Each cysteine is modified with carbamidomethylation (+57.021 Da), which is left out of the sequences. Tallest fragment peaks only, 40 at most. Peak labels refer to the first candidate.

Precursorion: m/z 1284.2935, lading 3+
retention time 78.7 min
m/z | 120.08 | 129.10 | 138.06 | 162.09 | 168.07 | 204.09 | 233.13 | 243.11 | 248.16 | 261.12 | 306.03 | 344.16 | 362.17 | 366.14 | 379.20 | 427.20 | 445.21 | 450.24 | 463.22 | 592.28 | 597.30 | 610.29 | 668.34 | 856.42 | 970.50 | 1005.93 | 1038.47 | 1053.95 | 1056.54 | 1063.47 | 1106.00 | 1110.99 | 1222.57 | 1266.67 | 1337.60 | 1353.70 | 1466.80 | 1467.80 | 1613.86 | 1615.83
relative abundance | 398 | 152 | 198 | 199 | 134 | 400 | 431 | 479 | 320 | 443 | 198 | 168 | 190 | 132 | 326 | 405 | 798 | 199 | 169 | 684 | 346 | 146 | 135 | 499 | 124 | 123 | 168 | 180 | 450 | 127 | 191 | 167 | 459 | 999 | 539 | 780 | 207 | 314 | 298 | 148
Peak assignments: 120.08: immonium F, 129.10: y1-H2O, 162.09: a1, 233.13: a2, 243.11: b2-H2O, 248.16: y2, 261.12: b2, 344.16: b3-H2O, 362.17: b3, 379.20: y3, 445.21: b4-H2O, 450.24: y4, 463.22: b4, 592.28: b5-H2O, 597.30: y5, 610.29: b5, 668.34: y6, 856.42: y8, 1005.93: b17(2+), 1038.47: b8, 1053.95: b18-H2O(2+), 1056.54: y10, 1110.99: b19-NH3(2+), 1222.57: b10, 1266.67: y12, 1337.60: b11, 1353.70: y13, 1466.80: y14, 1467.80: y14 iso1, 1613.86: y15
Suggested sequence: [Acetyl]-FATTFYQHLADSKNDNDNIFLSPLSISTAFAMTK
Confidence: highly likely, 90%
Theoretical neutral mass: 3849.8560 Da | Error: +0.7 ppm | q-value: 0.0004 | Protein: Antithrombin-III (SERPINC1, P01008) | Protein's organism: Homo sapiens

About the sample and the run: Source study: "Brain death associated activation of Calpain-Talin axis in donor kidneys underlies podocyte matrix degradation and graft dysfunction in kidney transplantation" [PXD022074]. The biological source of the sample is Homo sapiens. Recorded for this sample: run type: fraction series; material: kidney cortex biopsy, pooled; fraction: gel slice 12. Protein digestion was performed with trypsin. The spectra were recorded on Q Exactive HF.